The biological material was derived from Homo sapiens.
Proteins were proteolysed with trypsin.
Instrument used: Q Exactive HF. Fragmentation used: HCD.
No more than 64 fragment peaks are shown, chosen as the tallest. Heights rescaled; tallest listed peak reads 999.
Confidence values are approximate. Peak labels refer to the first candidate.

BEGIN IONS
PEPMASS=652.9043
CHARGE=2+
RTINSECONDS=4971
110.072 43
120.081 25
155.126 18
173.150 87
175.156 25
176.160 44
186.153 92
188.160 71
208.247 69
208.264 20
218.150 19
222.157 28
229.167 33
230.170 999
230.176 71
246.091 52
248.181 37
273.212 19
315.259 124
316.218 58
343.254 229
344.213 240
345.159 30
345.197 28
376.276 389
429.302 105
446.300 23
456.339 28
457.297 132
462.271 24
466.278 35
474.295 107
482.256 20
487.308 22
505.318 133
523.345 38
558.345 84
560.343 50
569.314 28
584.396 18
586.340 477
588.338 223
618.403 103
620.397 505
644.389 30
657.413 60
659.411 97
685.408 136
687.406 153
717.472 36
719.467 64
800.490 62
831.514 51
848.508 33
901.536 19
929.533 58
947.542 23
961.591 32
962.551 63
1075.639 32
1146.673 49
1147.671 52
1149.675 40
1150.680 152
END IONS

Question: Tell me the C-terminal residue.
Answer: Lysine, symbol K.

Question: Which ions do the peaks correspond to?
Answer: 376.276 (y1); 505.318 (y2); 618.403 (y3); 717.472 (y4); 831.514 (y5); 962.551 (y6); 343.254 (b1); 474.295 (b2); 588.338 (b3); 687.406 (b4); 800.490 (b5); 929.533 (b6); 487.308 (y2-18); 315.259 (a1); 446.300 (a2); 560.343 (a3); 659.411 (a4); 901.536 (a6); 644.389 (prec-17^2); 345.159 (internal-MNV); 230.170 (intact tag)

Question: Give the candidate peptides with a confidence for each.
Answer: (+229.16)-LMNVIEK(+229.16) - 99%

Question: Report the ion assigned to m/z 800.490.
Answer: The ion b5 accounts for m/z 800.490: the first 5 residues (LMNVI), charge 1+.

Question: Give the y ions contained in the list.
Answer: y1, y2, y3, y4, y5 and y6.

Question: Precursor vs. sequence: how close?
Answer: Calc. m/z 652.9042, error +0.1 ppm.